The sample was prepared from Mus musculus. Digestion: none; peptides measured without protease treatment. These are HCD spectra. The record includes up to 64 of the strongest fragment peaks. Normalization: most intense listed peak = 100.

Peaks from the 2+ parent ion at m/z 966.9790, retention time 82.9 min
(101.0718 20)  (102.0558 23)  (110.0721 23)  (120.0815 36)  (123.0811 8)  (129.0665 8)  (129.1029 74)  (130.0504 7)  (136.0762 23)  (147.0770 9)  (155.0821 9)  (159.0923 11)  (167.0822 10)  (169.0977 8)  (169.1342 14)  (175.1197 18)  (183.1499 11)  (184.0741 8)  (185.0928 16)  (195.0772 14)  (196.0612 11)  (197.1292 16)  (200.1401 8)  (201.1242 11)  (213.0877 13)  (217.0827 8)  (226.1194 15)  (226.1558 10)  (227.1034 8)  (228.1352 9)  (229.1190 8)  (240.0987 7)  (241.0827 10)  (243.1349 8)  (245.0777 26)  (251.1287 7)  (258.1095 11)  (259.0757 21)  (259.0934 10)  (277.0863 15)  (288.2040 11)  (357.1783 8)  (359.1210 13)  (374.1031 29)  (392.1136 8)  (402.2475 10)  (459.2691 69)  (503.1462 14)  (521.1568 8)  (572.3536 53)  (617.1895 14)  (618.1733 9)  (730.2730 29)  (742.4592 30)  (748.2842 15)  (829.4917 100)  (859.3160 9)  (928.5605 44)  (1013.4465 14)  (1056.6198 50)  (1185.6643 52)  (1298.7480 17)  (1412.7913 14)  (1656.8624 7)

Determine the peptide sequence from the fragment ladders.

Precursor neutral mass is 1931.943 Da (m/z 966.9790, charge state 2+).

y series from the C-terminal end, starting value H2O + H+ (19.018):
y1 175.1197: +156.1019 = R
y2 288.2040: +113.0843 = L/I
y3 402.2475: +114.0435 = N
y4 459.2691: +57.0216 = G
y5 572.3536: +113.0845 = L/I
y7 742.4592: +170.1056 = a gap, perhaps A + V, or G + L/I
y8 829.4917: +87.0325 = S
y9 928.5605: +99.0688 = V
y10 1056.6198: +128.0593 = Q
y11 1185.6643: +129.0445 = E
y12 1298.7480: +113.0837 = L/I
y13 1412.7913: +114.0433 = N
y15 1656.8624: +244.0711 = a gap, perhaps D + E, or M(+15.99) + P
MH+ minus the last y ion: 276.09 = a gap, perhaps E + M(+15.99)

b series, N-terminal end first, starting from the mass of a proton (1.007):
b2 277.0863: +276.0790 = a gap, perhaps E + M(+15.99)
b3 392.1136: +115.0273 = D
b4 521.1568: +129.0432 = E
b6 748.2842: +227.1274 = a gap, perhaps A + R, or L/I + N, or Q + V

From these steps alone: <gap 276.0790>DENLEQVS<gap 170.1056>LGNLR. L = Leu or Ile.

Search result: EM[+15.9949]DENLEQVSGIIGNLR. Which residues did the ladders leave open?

- EM[+15.9949]: calculated 276.078, observed 276.0790
- GI: calculated 170.106, observed 170.1056
Peptide mass: 1931.926 Da (calculated).

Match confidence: firm, 99%
Assigned peaks: immonium Q = 101.0718; a1 = 102.0558; y1 = 175.1197; internal NL-28 = 200.1401; b2-64 = 213.0877; internal DE-28 = 217.0827; internal NL = 228.1352; internal EQ-18 = 240.0987; internal LE = 243.1349; internal DE = 245.0777; internal EQ = 258.1095; b2-18 = 259.0757; b2 = 277.0863; y2 = 288.2040; internal ENL = 357.1783; internal DEN = 359.1210; b3-18 = 374.1031; b3 = 392.1136; y3 = 402.2475; y4 = 459.2691; b4-18 = 503.1462; b4 = 521.1568; y5 = 572.3536; b5-18 = 617.1895; b5-17 = 618.1733; b6-18 = 730.2730; y7 = 742.4592; b6 = 748.2842; y8 = 829.4917; b7-18 = 859.3160; y9 = 928.5605; y10 = 1056.6198; y11 = 1185.6643; y12 = 1298.7480; y13 = 1412.7913; y15 = 1656.8624